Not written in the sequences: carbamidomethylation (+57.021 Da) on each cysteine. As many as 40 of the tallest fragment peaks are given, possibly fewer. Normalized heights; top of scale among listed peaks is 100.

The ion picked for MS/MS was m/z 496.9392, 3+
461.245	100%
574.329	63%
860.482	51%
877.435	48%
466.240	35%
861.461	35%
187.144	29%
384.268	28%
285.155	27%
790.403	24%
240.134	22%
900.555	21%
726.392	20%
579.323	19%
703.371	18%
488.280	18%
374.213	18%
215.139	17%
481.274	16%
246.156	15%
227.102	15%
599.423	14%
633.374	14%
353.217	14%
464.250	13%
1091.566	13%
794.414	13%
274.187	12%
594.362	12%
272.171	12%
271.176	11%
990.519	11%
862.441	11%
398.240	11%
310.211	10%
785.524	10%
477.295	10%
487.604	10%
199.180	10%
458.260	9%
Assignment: [+43.0058]-QLLTLSSELSQAR (near certain)
PTMs: carbamylation on the N-terminus; Chemical formula: C62H109N19O23; Precursor mass error: +0.9 ppm; Share of listed intensity explained: 49%; Backbone bonds with an ion: 10 of 12; Source protein: Ezrin (EZR, P15311); Observed mass: 1487.796 Da
Assignments:
461.245	100% y4
574.329	63% y5
860.482	51% unknown
877.435	48% y8
466.240	35% unknown
861.461	35% unknown
187.144	29% internal-LT-CO
384.268	28% unknown
285.155	27% b2
790.403	24% y7
240.134	22% unknown
900.555	21% unknown
726.392	20% unknown
579.323	19% unknown
703.371	18% y6
488.280	18% unknown
374.213	18% y3
215.139	17% internal-LT
481.274	16% b4-H2O
246.156	15% y2
227.102	15% unknown
599.423	14% unknown
633.374	14% unknown
353.217	14% unknown
464.250	13% unknown
1091.566	13% y10
794.414	13% unknown
274.187	12% unknown
594.362	12% b5-H2O
272.171	12% unknown
271.176	11% unknown
990.519	11% y9
862.441	11% unknown
398.240	11% b3
310.211	10% unknown
785.524	10% unknown
477.295	10% unknown
487.604	10% unknown
199.180	10% unknown
458.260	9% unknown

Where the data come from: Taxon: Homo sapiens. Conditions of this sample: strain: BT-474; material: cultured breast cancer cells; extract: full proteome, hydrophilic strong anion exchange fractionation; fraction: 4. Protease for the digest: trypsin. Fragmentation used: HCD.